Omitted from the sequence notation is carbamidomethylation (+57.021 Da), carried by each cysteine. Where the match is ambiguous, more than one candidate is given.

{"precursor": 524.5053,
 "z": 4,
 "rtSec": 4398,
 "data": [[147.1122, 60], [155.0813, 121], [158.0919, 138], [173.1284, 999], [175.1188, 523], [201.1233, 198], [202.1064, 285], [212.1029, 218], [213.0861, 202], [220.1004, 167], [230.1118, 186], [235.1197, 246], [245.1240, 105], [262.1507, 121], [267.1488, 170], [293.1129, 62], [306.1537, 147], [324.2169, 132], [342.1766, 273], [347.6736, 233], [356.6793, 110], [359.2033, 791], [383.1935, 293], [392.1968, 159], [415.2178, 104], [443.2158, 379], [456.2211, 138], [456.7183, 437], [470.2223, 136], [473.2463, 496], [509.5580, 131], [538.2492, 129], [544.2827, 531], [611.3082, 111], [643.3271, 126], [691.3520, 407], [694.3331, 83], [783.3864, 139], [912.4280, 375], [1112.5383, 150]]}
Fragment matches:
175.1188 → y1+ +R
262.1507 → y2+ +S
359.2033 → y3+ +P
473.2463 → y4+ +N
544.2827 → y5+ +A
691.3520 → y6+ +F
201.1233 → b2+ +TV
643.3271 → b6+
1112.5383 → b11+
158.0919 → y1-NH3+
245.1240 → y2-NH3+
342.1766 → y3-NH3+
456.2211 → y4-NH3+
173.1284 → a2+
212.1029 → NP internal
235.1197 → PH internal
293.1129 → EY internal
306.1537 → PHA internal
443.2158 → PHAH internal
470.2223 → PATAE internal
611.3082 → PHAHPA internal
Candidate: TVPHAHPATAEYEFANPSR - 99%
Modifications: none | Chemical formula: C93H135N27O29 | Monoisotopic mass: 2093.9919 Da | Matched intensity: 64% | Cleavages seen: 9 of 18 | Source protein: Heat shock protein beta-2 (Hspb2, Q99PR8) | Order not shown by the fragments: T1-V2, P3-H6, P7-E11, Y12-E13

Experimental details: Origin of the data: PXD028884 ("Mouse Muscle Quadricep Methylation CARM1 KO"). Sampled organism(s): Mus musculus. Digestion enzyme: trypsin. These are HCD spectra acquired on Q Exactive HF.